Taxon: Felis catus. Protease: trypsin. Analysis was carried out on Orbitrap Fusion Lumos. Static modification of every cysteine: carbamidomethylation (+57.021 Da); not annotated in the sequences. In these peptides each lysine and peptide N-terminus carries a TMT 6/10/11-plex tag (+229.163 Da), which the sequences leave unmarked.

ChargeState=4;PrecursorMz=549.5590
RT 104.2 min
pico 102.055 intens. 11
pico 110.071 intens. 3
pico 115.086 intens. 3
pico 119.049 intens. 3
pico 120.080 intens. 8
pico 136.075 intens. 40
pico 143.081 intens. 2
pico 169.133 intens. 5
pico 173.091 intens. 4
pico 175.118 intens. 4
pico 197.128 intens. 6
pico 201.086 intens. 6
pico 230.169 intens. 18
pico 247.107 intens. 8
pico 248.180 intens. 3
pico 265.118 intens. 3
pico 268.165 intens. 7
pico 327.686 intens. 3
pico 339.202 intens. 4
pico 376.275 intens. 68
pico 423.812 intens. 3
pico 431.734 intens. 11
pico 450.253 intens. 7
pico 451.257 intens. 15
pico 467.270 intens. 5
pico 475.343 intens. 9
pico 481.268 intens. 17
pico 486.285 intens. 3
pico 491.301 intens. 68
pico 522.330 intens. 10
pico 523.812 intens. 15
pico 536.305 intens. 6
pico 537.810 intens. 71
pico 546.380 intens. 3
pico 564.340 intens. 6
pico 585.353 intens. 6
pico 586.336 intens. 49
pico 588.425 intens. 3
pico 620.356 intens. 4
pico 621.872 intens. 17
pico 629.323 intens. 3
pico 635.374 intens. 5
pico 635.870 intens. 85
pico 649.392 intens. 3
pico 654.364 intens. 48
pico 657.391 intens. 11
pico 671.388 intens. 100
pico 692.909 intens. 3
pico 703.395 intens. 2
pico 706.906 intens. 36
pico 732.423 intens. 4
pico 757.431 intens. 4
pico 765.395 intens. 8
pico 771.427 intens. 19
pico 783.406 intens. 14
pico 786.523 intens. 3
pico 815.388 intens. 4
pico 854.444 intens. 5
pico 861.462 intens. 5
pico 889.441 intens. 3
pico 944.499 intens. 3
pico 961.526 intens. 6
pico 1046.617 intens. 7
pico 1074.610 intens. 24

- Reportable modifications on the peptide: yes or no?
  No, none to report.

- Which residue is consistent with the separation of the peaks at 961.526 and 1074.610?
  The gap amounts to 113.084; the matching residue is leucine or isoleucine (L/I) at residue mass 113.084.

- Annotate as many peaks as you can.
    376.28 y1
  491.30 y2
  654.36 y3
  327.69 y3++
  783.41 y4
  854.44 y5
  431.73 b5++
  961.53 b6
  481.27 b6++
  1074.61 b7
  537.81 b7++
  586.34 b8++
  635.87 b9++
  671.39 b10++
  706.91 b11++
  771.43 b12++
  765.40 y4-H2O
  944.50 b6-NH3
  1046.62 a7
  115.09 internal AA-CO
  143.08 internal AA
  169.13 internal PV-CO
  173.09 internal AE-CO
  197.13 internal PV
  201.09 internal AE
  268.17 internal PVA
  339.20 internal PVAA
  102.06 E immonium
  120.08 F immonium
  136.08 Y immonium
  230.17 intact tag

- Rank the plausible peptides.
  {"FAREEVIPVAAEYDK": "99%"}